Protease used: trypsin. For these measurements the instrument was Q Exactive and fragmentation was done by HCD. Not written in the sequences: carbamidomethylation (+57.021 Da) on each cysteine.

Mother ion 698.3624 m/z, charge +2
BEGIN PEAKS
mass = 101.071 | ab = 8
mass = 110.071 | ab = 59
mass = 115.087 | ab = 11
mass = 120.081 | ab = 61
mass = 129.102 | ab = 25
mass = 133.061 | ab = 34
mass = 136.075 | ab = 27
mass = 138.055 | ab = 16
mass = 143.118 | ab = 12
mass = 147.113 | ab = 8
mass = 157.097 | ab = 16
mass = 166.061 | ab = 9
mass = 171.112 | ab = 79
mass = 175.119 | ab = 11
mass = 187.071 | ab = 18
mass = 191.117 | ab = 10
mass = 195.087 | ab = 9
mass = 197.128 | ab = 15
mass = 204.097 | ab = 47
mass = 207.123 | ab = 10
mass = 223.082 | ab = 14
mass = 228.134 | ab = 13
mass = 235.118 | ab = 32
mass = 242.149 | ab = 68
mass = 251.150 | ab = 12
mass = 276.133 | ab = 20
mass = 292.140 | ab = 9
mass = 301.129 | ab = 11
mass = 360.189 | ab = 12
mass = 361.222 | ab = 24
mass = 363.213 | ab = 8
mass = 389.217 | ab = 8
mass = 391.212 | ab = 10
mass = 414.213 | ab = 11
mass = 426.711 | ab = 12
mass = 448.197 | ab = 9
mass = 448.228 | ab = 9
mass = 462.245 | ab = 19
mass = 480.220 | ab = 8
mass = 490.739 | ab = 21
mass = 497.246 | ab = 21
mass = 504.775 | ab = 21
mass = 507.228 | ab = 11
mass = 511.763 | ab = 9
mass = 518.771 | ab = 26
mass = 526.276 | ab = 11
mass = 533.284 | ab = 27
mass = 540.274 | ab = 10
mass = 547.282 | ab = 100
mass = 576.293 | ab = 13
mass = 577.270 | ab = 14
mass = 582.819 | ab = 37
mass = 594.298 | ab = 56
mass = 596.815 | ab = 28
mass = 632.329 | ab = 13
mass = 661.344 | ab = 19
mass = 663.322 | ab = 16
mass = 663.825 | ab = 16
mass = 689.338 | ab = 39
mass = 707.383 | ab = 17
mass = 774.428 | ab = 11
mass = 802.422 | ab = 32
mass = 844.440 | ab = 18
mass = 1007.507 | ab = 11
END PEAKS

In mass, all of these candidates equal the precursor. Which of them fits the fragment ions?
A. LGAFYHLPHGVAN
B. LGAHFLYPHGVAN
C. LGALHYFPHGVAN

It is A, LGAFYHLPHGVAN.

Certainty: 0.99
Assigned peaks: 110.071 imm H; 120.081 imm F; 129.102 GV-CO internal; 133.061 y1; 136.075 imm Y; 143.118 a2; 157.097 GV internal; 171.112 b2; 187.071 y2-NH3; 195.087 HG internal; 204.097 y2; 207.123 PH-CO internal; 228.134 GVA internal; 235.118 PH internal; 242.149 b3; 251.150 HL internal; 276.133 GAF internal; 292.140 PHG internal; 301.129 YH internal; 360.189 y4; 361.222 a4; 389.217 b4; 414.213 y8-NH3²⁺; 448.197 FYH internal; 462.245 PHGVA internal; 480.220 y5-NH3; 497.246 y5; 518.771 b9²⁺; 547.282 b10²⁺; 577.270 y6-NH3; 594.298 y6; 596.815 b11²⁺; 632.329 b12²⁺; 661.344 a6; 689.338 b6; 707.383 y7; 774.428 a7; 802.422 b7; 844.440 y8; 1007.507 y9